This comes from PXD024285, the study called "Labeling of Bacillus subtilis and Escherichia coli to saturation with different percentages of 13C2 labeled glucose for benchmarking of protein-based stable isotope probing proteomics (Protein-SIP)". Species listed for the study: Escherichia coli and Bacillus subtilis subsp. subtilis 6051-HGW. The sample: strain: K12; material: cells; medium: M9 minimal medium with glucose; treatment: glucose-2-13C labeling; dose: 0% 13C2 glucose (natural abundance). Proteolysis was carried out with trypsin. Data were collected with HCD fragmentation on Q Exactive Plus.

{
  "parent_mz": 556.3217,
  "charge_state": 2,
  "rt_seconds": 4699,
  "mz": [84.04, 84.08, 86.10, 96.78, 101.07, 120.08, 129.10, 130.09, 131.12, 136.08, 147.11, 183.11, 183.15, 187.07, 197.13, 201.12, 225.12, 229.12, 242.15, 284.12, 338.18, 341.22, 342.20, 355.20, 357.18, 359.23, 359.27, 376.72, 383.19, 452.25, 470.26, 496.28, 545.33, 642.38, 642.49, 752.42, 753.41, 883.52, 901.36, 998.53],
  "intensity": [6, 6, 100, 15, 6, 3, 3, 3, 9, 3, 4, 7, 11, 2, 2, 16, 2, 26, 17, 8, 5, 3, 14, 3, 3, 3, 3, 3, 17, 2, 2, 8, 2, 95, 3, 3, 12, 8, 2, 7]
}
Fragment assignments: [(147.11, "y1 +K"), (359.27, "y3 +VI"), (545.33, "y5 +GE"), (642.38, "y6 +P"), (883.52, "y8 +LQ"), (998.53, "y9 +D"), (229.12, "b2 +ID"), (342.20, "b3 +L"), (470.26, "b4 +Q"), (129.10, "y1-H2O"), (130.09, "y1-NH3"), (752.42, "y7-H2O"), (753.41, "y7-NH3"), (376.72, "y7-H2O 2+"), (452.25, "b4-H2O"), (201.12, "a2"), (187.07, "internal GE"), (242.15, "internal LQ"), (284.12, "internal PGE"), (357.18, "internal DLQ"), (383.19, "internal PGEV"), (496.28, "internal PGEVI"), (84.04, "E-H2O immonium"), (84.08, "K-NH3 immonium"), (86.10, "L/I immonium"), (101.07, "Q immonium")]
Proposed peptides: {"IDLQPGEVIK": "confident"}
Formula: C50H86N12O16; Theoretical neutral mass: 1110.6285 Da; Error: +0.3 ppm; Intensity explained: 84%; Bond coverage: 7 of 9; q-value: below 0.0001; Residues the ladder does not order: G6-E7, V8-I9